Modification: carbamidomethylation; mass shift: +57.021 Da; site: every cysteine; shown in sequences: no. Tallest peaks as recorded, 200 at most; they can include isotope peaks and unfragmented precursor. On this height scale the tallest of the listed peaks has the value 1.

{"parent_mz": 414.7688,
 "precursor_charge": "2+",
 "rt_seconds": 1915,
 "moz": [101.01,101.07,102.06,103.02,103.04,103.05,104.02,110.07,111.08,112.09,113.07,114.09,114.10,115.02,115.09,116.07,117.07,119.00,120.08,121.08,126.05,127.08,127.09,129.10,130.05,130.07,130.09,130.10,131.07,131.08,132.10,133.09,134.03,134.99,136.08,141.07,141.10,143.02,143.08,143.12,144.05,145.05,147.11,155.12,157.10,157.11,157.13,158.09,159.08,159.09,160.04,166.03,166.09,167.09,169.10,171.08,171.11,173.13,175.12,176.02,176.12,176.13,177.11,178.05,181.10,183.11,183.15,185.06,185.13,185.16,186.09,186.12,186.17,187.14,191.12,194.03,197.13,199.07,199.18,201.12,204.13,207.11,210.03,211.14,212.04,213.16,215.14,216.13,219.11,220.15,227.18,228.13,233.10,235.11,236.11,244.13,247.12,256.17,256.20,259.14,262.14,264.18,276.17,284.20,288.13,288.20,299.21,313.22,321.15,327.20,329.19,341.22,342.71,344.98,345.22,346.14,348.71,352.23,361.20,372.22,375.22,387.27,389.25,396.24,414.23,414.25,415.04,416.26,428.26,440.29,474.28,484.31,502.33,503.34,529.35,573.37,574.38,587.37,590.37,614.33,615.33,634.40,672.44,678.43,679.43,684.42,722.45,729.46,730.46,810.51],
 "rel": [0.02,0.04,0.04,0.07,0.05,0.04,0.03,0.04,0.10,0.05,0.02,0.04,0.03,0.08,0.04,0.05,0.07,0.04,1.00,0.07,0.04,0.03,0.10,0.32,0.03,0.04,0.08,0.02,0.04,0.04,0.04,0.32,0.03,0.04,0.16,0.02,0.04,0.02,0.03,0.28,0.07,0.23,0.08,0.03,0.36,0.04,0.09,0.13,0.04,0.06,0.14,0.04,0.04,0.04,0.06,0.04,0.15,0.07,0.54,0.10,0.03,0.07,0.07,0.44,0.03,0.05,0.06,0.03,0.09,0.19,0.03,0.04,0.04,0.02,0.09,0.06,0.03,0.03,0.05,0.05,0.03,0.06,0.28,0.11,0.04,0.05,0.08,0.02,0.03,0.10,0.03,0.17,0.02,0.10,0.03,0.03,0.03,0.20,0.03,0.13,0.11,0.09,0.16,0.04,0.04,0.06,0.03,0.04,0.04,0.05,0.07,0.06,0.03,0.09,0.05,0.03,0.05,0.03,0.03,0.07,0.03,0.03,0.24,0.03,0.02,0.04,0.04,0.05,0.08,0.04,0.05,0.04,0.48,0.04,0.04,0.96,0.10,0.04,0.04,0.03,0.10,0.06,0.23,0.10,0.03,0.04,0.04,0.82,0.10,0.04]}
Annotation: [(175.12, "y1"), (276.17, "y2"), (389.25, "y3"), (502.33, "y4"), (573.37, "y5"), (672.44, "y6"), (729.46, "y7"), (157.10, "b2"), (256.17, "b3"), (327.20, "b4"), (440.29, "b5"), (157.11, "y1-H2O"), (158.09, "y1-NH3"), (259.14, "y2-NH3"), (372.22, "y3-NH3"), (129.10, "a2"), (299.21, "a4"), (228.13, "GVA internal"), (284.20, "VAL internal"), (341.22, "GVAL internal"), (112.09, "Imm-R-NH3"), (176.12, "y1 isotope"), (503.34, "y4 isotope"), (574.38, "y5 isotope"), (730.46, "y7 isotope")]
Best candidate: VGVALLTR
ID confidence: 99%
Mods: none
Elemental formula: C37H69N11O10
Calculated monoisotopic mass: 827.5229 Da
Precursor error: +0.2 ppm
Bonds covered: 7 of 7
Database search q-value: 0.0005
Observed mass: 827.523 Da
Order taken from the database: none

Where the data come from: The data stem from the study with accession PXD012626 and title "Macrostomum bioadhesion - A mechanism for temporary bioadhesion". The sample was taken from Macrostomum lignano. Sample details: strain: DV1; material: adhesive footprints. Digestion enzyme: trypsin. The spectra come from Q Exactive, and fragmentation was by HCD.